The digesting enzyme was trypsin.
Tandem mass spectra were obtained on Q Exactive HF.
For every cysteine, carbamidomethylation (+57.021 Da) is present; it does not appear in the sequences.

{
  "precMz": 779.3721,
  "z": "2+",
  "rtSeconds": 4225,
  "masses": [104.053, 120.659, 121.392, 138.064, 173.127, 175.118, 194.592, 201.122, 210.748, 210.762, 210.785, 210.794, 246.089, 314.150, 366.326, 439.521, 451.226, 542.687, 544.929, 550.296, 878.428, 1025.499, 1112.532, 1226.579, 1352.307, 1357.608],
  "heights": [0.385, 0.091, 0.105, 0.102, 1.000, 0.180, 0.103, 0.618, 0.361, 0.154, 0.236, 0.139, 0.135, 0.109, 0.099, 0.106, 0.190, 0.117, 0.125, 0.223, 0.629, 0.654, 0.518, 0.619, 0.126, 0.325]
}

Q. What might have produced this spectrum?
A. SIMNSFVNDVFER (99%)

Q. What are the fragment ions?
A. 175.118 is y1 | 451.226 is y3 | 550.296 is y4 | 878.428 is y7 | 1025.499 is y8 | 1112.532 is y9 | 1226.579 is y10 | 1357.608 is y11 | 201.122 is b2 | 314.150 is b3-H2O | 173.127 is a2 | 246.089 is int. MN | 104.053 is M immonium